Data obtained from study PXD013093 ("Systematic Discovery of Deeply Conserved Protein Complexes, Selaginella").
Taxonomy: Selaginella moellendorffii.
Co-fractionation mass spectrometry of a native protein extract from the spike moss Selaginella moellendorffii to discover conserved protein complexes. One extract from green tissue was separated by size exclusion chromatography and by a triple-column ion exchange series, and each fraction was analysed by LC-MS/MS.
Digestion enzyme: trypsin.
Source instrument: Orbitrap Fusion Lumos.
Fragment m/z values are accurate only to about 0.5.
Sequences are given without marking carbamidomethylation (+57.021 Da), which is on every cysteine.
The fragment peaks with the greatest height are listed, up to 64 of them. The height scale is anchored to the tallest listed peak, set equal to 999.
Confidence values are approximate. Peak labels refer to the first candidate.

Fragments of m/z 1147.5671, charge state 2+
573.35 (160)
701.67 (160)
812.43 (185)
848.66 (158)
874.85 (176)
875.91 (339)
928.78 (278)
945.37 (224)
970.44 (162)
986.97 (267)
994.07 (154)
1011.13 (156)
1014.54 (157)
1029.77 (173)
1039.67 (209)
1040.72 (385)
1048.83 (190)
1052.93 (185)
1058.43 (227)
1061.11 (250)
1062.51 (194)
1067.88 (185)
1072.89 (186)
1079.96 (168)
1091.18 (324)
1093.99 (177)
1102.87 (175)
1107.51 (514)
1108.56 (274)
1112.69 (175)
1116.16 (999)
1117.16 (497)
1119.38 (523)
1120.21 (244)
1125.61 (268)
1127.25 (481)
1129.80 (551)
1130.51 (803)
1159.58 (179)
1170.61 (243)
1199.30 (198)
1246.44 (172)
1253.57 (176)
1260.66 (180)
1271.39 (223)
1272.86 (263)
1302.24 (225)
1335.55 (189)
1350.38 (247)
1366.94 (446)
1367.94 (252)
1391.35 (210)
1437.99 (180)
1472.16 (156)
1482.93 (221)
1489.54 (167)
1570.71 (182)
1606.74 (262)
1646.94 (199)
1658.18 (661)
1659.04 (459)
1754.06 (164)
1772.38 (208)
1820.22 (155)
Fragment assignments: y7 701.67; y8 +F 848.66; y13 1366.94; y14 +A 1437.99; y16 +GY 1658.18; b9 928.78; b17 1820.22; y11-17 1072.89; y17-17 1754.06; y13+i 1367.94; y16+i 1659.04
Putative peptide: M[+15.9949]GTM[+15.9949]ALGYAYNIAGFLLAAGEK
ID confidence: good, 90%
Alternatives: none
Molecular formula: C103H160N24O31S2; Mass error: +3.2 ppm; Bond coverage: 6 of 21